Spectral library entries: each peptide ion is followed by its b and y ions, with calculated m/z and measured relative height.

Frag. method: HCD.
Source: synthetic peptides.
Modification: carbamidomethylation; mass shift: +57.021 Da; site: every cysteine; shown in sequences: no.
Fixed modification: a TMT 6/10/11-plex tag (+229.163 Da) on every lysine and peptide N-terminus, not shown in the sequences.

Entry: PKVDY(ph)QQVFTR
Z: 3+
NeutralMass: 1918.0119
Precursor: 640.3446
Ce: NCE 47
peaks:
  175.119: 0.92  # y1
  276.167: 0.21  # y2
  342.744: 0.26  # b2(2+)
  392.278: 0.14  # b3(2+)
  423.235: 0.26  # y3
  449.792: 1.00  # b4(2+)
  522.303: 0.19  # y4
  571.307: 0.20  # b5(2+)
  635.336: 0.23  # b6(2+)
  650.362: 0.14  # y5
  699.365: 0.10  # b7(2+)
  778.421: 0.07  # y6
  1021.450: 0.16  # y7
  1136.477: 0.05  # y8

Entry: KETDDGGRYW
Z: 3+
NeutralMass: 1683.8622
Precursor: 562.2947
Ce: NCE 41
peaks:
  205.097: 0.19  # y1
  294.218: 0.10  # b1(2+)
  358.739: 0.16  # b2(2+)
  368.160: 0.15  # y2
  409.263: 0.04  # b3(2+)
  466.776: 0.45  # b4(2+)
  524.290: 0.70  # b5(2+)
  552.800: 0.26  # b6(2+)
  581.311: 0.34  # b7(2+)
  638.305: 1.00  # y5
  753.331: 0.44  # y6
  868.358: 0.08  # y7
  969.406: 0.16  # y8
  1047.572: 0.05  # b5
  1098.449: 0.12  # y9
  1161.615: 0.06  # b7

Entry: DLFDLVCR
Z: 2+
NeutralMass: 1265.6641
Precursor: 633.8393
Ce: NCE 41
peaks:
  175.119: 0.33  # y1
  335.150: 0.08  # y2
  345.197: 0.35  # b1
  434.218: 0.05  # y3
  458.281: 0.17  # b2
  547.302: 0.54  # y4
  605.350: 0.11  # b3
  662.329: 0.07  # y5
  720.377: 1.00  # b4
  809.397: 0.07  # y6
  833.461: 0.30  # b5
  922.482: 0.26  # y7
  932.529: 0.06  # b6

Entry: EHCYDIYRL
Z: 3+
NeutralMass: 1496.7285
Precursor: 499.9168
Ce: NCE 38
peaks:
  132.102: 0.01  # y1
  226.137: 0.01  # y3(2+)
  248.639: 0.28  # b2(2+)
  288.203: 0.07  # y2
  328.655: 0.26  # b3(2+)
  359.213: 0.84  # b1
  410.186: 0.03  # b4(2+)
  451.266: 0.46  # y3
  467.700: 0.24  # b5(2+)
  496.272: 1.00  # b2
  564.350: 0.40  # y4
  656.302: 0.11  # b3
  679.377: 0.51  # y5
  842.441: 0.27  # y6
  934.393: 0.04  # b5
  1002.471: 0.10  # y7

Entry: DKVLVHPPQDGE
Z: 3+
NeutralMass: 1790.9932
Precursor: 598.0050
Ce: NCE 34
peaks:
  148.060: 0.03  # y1
  205.082: 0.03  # y2
  345.197: 0.05  # b1
  351.731: 0.03  # b2(2+)
  401.265: 0.12  # b3(2+)
  448.167: 0.02  # y4
  457.807: 0.66  # b4(2+)
  507.342: 1.00  # b5(2+)
  545.220: 0.23  # y5
  575.871: 0.99  # b6(2+)
  624.397: 0.01  # b7(2+)
  642.273: 0.73  # y6
  702.455: 0.01  # b2
  779.332: 0.01  # y7
  801.523: 0.05  # b3
  914.608: 0.12  # b4
  1013.676: 0.18  # b5

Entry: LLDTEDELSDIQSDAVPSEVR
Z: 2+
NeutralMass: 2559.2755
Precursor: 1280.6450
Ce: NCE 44
peaks:
  175.119: 0.69  # y1
  274.187: 0.65  # y2
  343.254: 1.00  # b1
  403.230: 0.05  # y3
  456.338: 0.35  # b2
  490.262: 0.05  # y4
  571.365: 1.00  # b3
  587.315: 0.46  # y5
  672.413: 0.17  # b4
  686.383: 0.10  # y6
  757.420: 0.97  # y7
  801.456: 0.20  # b5
  872.447: 0.09  # y8
  916.482: 0.60  # b6
  959.479: 0.07  # y9
  1045.525: 0.41  # b7
  1087.538: 0.05  # y10
  1158.609: 0.08  # b8
  1200.622: 0.29  # y11
  1245.641: 0.03  # b9
  1315.649: 0.03  # y12
  1360.668: 0.21  # b10
  1402.681: 0.04  # y13
  1473.752: 0.02  # b11
  1515.765: 0.04  # y14
  1644.807: 0.04  # y15
  1989.925: 0.01  # y18

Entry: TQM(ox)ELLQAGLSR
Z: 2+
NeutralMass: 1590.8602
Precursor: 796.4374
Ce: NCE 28
peaks:
  175.119: 1.00  # y1
  262.151: 0.24  # y2
  331.218: 0.91  # b1
  375.235: 0.08  # y3
  432.257: 0.31  # y4
  459.276: 0.56  # b2
  503.294: 0.39  # y5
  606.312: 0.09  # b3
  631.352: 0.40  # y6
  735.354: 0.31  # b4
  744.436: 0.33  # y7
  848.439: 0.41  # b5
  857.520: 0.60  # y8
  961.523: 0.37  # b6
  986.563: 0.24  # y9
  1089.581: 0.26  # b7
  1133.598: 0.13  # y10
  1160.618: 0.13  # b8
  1217.640: 0.13  # b9
  1261.657: 0.12  # y11
  1330.724: 0.10  # b10

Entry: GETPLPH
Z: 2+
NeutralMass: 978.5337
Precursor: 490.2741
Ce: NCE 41
peaks:
  156.077: 1.00  # y1
  253.130: 0.39  # y2
  287.192: 0.12  # b1
  416.234: 0.44  # b2
  517.282: 0.82  # b3
  614.335: 0.08  # b4
  727.419: 0.08  # b5

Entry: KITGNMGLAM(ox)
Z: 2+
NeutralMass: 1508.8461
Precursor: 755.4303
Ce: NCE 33
peaks:
  166.053: 0.23  # y1
  237.090: 0.28  # y2
  350.174: 0.02  # y3
  407.196: 0.02  # y4
  486.816: 0.15  # b5(2+)
  538.236: 0.01  # y5
  552.336: 0.18  # b6(2+)
  580.847: 1.00  # b7(2+)
  587.428: 0.08  # b1
  637.389: 0.73  # b8(2+)
  672.907: 0.46  # b9(2+)
  700.512: 0.04  # b2
  801.560: 0.02  # b3
  972.624: 0.06  # b5
  1103.665: 0.03  # b6
  1160.686: 0.08  # b7
  1273.770: 0.05  # b8
  1344.807: 0.02  # b9